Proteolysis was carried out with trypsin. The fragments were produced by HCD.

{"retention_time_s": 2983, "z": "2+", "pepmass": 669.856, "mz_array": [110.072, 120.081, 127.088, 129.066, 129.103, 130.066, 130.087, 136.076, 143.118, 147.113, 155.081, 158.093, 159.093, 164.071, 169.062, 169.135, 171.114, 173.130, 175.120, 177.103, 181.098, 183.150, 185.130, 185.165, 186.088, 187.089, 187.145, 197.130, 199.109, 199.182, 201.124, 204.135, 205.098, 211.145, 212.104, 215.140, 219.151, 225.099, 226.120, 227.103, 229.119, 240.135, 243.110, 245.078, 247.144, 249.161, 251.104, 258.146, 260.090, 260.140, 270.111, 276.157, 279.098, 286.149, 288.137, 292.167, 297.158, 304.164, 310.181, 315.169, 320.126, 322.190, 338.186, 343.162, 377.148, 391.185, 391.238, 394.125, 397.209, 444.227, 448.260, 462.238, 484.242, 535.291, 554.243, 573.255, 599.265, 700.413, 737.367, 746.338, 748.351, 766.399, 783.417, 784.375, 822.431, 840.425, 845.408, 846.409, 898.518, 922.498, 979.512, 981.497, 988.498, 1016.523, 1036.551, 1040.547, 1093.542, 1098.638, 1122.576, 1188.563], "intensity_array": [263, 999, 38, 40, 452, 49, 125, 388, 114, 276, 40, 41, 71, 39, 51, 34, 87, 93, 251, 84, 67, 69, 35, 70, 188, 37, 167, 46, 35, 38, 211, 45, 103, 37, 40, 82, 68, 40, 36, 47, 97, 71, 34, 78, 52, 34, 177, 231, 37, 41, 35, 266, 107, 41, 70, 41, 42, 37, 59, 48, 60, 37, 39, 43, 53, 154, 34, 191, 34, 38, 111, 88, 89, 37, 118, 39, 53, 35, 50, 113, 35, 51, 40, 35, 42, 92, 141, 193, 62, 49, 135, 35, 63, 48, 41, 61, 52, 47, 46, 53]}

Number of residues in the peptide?
Length: 13 residues.

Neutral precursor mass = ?
1337.697 Da. Working: subtract the proton mass 1.00728 from the m/z, then multiply by 2.

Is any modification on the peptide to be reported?
No, none.

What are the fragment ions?
y1 147.113
y4 448.260
y5 535.291
y7 783.417
y8 840.425
y10 1040.547
b2 186.088
b10 988.498
y1-H2O 129.103
y1-NH3 130.087
b2-NH3 169.062
a2 158.093
internal SIG-H2O 240.135
internal SIG 258.146
internal TSPG 343.162
imm. F 120.081

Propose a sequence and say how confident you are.
- GQISIGFTSPGFK	0.99

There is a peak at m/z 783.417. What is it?
m/z 783.417 corresponds to y7, i.e. the last 7 residues (FTSPGFK), charge 1+.

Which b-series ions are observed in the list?
b2 and b10.